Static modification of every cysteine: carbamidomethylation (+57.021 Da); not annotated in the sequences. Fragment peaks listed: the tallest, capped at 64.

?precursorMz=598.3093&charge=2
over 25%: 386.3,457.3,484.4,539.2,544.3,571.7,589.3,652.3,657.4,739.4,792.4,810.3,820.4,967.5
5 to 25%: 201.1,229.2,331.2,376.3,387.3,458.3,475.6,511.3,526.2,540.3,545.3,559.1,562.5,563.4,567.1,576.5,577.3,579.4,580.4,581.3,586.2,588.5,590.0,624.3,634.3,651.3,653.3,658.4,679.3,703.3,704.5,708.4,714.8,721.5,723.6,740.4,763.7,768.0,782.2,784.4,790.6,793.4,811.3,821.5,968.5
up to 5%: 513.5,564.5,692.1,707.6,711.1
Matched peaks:
mz,ion
201.1,a2
229.2,b2
376.3,b3
386.3,y3
387.3,y3 isotope
457.3,y4
458.3,y4 isotope
484.4,y8++
511.3,a4
526.2,y5-H2O
539.2,b4
540.3,b4 isotope
544.3,y5
545.3,y5 isotope
589.3,precursor-H2O++
624.3,a5
634.3,b5-H2O
652.3,b5
653.3,b5 isotope
657.4,y6
658.4,y6 isotope
739.4,b6
740.4,b6 isotope
792.4,b7-H2O
793.4,b7-H2O isotope
810.3,b7
811.3,b7 isotope
820.4,y7
821.5,y7 isotope
967.5,y8
968.5,y8 isotope
First choice: DIFYLSAPNR (99%)
Modifications: none
Chemical formula: C55H82N14O16
Calculated mass: 1194.6033 Da
Intensity explained: 75%
Bond coverage: 6 of 9
Residues whose order the peaks leave open: D1-I2, P8-R10

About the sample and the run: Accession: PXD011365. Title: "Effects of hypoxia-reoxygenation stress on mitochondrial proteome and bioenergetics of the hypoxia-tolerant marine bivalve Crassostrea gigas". Species sampled: Magallana gigas. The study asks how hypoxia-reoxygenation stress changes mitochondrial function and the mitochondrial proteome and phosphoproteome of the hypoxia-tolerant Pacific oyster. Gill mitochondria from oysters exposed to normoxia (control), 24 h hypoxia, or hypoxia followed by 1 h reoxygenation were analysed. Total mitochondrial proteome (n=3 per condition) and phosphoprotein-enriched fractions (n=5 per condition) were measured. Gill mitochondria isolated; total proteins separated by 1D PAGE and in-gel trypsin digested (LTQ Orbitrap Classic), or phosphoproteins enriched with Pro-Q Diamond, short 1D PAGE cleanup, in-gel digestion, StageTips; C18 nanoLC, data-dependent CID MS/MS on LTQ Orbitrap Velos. Recorded for this sample: material: gill mitochondria; extract: phosphoprotein-enriched mitochondrial proteins. The proteins had been digested by trypsin. Fragments were measured at unit resolution, so match them within 0.5 m/z.